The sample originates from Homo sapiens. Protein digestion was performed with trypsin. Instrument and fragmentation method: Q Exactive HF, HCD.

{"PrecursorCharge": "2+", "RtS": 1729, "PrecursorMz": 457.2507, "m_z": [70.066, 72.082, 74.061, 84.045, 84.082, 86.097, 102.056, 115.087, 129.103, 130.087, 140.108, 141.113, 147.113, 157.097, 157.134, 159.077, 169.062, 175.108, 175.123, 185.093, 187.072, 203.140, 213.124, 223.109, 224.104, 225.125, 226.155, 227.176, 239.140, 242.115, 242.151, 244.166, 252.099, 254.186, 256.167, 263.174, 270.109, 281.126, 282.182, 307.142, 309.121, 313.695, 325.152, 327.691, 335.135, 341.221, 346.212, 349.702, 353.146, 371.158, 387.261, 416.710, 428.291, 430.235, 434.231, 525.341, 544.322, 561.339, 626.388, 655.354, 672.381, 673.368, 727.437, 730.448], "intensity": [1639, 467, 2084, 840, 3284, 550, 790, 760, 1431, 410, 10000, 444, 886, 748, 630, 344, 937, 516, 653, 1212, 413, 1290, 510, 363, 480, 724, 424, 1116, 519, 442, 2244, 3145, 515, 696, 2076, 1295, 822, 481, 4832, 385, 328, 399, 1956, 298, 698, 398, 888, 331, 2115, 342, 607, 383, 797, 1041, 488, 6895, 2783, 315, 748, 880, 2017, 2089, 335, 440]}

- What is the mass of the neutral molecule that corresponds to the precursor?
  912.487 Da. Working: subtract the proton mass 1.00728 from the m/z, then multiply by 2.

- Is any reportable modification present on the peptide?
  Yes; propionylation on K6.

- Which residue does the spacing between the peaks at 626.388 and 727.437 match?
  Gap of 101.049 observed, consistent with residue mass 101.048 for threonine (T).

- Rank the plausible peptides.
  1. EGTTPK[+56.0262]PK [high]

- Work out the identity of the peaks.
  70.066: imm. P; 74.061: imm. T; 84.045: imm. E-H2O; 84.082: imm. K-NH3; 102.056: a1; 129.103: y1-H2O; 130.087: y1-NH3; 147.113: y1; 159.077: a2; 169.062: b2-H2O; 187.072: b2; 226.155: y2-H2O; 244.166: y2; 263.174: y4++; 270.109: b3-H2O; 313.695: y5++; 371.158: b4-H2O; 428.291: y3; 525.341: y4; 626.388: y5; 727.437: y6

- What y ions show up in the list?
  y1, y2, y3, y4, y5 and y6.